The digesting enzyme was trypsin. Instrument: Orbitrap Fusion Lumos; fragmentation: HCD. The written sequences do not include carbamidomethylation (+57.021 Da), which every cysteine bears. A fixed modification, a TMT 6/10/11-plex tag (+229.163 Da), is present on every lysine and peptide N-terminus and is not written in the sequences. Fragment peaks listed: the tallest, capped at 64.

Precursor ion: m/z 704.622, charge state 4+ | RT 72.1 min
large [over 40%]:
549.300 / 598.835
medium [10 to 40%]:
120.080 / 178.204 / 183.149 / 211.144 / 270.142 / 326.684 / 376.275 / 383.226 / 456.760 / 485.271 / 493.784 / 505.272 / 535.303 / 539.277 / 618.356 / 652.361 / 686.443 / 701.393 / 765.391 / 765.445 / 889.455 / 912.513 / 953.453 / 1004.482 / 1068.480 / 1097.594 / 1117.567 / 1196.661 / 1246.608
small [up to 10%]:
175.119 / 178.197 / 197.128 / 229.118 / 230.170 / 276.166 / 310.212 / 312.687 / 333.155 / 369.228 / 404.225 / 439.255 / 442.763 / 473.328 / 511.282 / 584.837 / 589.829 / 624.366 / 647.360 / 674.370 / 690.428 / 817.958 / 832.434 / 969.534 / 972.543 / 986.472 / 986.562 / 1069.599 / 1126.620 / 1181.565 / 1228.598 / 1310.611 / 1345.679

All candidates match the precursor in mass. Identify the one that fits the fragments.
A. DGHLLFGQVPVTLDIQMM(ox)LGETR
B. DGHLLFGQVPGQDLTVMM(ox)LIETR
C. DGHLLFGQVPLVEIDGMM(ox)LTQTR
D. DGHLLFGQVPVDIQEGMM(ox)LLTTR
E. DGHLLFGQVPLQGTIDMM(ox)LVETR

C.

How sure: 0.90
Other candidates: DGHLLFGQVPLVEIDGM(ox)MLTQTR | 0.05
Identified fragments, assuming the first: imm. F = 120.080, y1 = 175.119, int. PL-CO = 183.149, int. VP = 197.128, int. PL = 211.144, int. VE = 229.118, tag ion = 230.170, b3++ = 270.142, y2 = 276.166, int. VPL = 310.212, b4++ = 326.684, int. FGQ = 333.155, b5++ = 383.226, y3 = 404.225, int. PLVE = 439.255, b6++ = 456.760, b7++ = 485.271, y4 = 505.272, a3 = 511.282, b3 = 539.277, b8++ = 549.300, b9-H2O++ = 589.829, b9++ = 598.835, y5 = 618.356, a4 = 624.366, b10++ = 647.360, b4 = 652.361, y6-CH4SO = 701.393, y6 = 765.391, b5 = 765.445, b13++ = 817.958, y7-CH4SO = 832.434, y8-CH4SO = 889.455, b6 = 912.513, y8 = 953.453, b7 = 969.534, y9-CH4SO = 1004.482, y9 = 1068.480, a8 = 1069.599, b8 = 1097.594, y10-CH4SO = 1117.567, y10 = 1181.565, b9 = 1196.661, y11-CH4SO = 1246.608, y11 = 1310.611, y12-CH4SO = 1345.679